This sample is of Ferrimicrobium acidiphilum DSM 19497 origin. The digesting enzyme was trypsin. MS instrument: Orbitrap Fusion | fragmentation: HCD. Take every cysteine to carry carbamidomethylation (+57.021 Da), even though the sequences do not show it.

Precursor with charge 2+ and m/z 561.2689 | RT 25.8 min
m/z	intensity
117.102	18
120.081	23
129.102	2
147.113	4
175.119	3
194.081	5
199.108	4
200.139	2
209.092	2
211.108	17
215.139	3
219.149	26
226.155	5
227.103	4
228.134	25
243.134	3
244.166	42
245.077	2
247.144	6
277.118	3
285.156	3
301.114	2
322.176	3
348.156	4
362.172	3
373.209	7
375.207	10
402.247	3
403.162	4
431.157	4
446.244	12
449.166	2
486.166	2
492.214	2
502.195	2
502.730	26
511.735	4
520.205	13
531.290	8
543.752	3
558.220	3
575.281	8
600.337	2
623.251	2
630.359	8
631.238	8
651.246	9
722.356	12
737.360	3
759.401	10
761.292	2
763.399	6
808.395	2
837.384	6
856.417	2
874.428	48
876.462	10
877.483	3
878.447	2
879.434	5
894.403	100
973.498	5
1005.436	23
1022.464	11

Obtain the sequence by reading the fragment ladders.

A neutral mass of 1120.523 Da follows from the precursor at m/z 561.2689 with charge 2+.

The y-ion series, read from the C-terminus, with a start of 19.018 (water plus a proton):
y1 147.113: +128.095 = K
y2 244.166: +97.053 = P
y3 375.207: +131.041 = M
y4 446.244: +71.037 = A
y5 575.281: +129.037 = E
y6 722.356: +147.075 = F
y7 837.384: +115.028 = D
y8 894.403: +57.019 = G
y9 1022.464: +128.061 = Q
The whole peptide (MH+) lies 99.07 above the last y ion, matching V

b ladder, starting at 1.007 for a proton, read from the N-terminus:
b2 228.134: +227.127 = tentatively A + R, or L/I + N, or Q + V, order unknown
b3 285.156: +57.022 = G

The peptide matched here is VQGDFEAMPK; its mass is calculated as 1120.522 Da.

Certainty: 99%
Fragment assignments:
y8: 894.403
y2: 244.166
y9-18^2: 502.730
b2: 228.134
F immonium: 120.081
y9-17: 1005.436
b2-17: 211.108
y6: 722.356
y4: 446.244
y9: 1022.464
y3: 375.207
y5: 575.281
y7: 837.384
y2-18: 226.155
internal FEA: 348.156
y1: 147.113
y9^2: 511.735
b3: 285.156
internal FE: 277.118
a2: 200.139
y1-18: 129.102
internal GDFE: 449.166
internal QGD: 301.114
Apparently also in the isolation window: FVDEVEQVR, charge 2, m/z 560.79; its peaks: y1 175.119, b2 247.144, b3 362.172, y3 402.247, y4 531.290, y5 630.359, y6 759.401, y7 874.428, y8 973.498